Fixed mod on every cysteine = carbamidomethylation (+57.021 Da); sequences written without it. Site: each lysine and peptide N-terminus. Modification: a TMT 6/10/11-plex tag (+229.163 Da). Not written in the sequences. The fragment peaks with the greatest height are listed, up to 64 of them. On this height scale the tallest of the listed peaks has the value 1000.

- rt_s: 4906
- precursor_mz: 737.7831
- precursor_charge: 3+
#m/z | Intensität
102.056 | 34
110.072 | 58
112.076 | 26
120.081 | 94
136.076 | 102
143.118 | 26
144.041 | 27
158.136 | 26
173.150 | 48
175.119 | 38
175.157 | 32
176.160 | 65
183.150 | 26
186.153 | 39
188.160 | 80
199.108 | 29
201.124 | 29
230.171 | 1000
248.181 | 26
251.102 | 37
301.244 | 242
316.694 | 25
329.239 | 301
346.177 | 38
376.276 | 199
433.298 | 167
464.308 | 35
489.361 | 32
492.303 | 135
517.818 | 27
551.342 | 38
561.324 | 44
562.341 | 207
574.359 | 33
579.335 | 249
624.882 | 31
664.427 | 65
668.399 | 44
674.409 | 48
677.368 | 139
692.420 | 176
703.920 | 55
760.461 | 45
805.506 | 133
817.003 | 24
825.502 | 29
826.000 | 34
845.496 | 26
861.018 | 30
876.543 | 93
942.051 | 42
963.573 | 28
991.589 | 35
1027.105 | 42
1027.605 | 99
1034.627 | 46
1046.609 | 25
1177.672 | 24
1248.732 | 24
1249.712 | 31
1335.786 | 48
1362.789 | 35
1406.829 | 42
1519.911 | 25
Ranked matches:
1. VYSILASTLKDEGK | 0.99
PTMs: only the fixed ones
Elemental formula: C92[13C]12H174N19[15N]3O29
Error: +6.5 ppm
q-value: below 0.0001
Neutral mass: 2210.327 Da
Stretches of unproven order: none
Peaks accounted for: imm(E) at 102.056; imm(Y) at 136.076; SI internal at 201.124; intact tag at 230.171; YS internal at 251.102; a1 at 301.244; b1 at 329.239; y1 at 376.276; y2 at 433.298; a2 at 464.308; b2 at 492.303; y5^2 at 517.818; a3 at 551.342; b3-18 at 561.324; y3 at 562.341; y6^2 at 574.359; b3 at 579.335; y7^2 at 624.882; a4 at 664.427; y8^2 at 668.399; b4-18 at 674.409; y4 at 677.368; b4 at 692.420; y9^2 at 703.920; y10^2 at 760.461; b5 at 805.506; y11^2 at 817.003; b11^2 at 825.502; b11^2 iso1 at 826.000; b6 at 876.543; y13^2 at 942.051; b7 at 963.573; y5 at 1034.627; b8-18 at 1046.609; y8 at 1335.786; y9 at 1406.829; y10 at 1519.911

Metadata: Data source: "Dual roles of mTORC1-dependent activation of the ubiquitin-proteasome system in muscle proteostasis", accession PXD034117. Sample: Mus musculus. Sample details: material: skeletal muscle. Digestion enzyme: trypsin. Instrument: Q Exactive HF.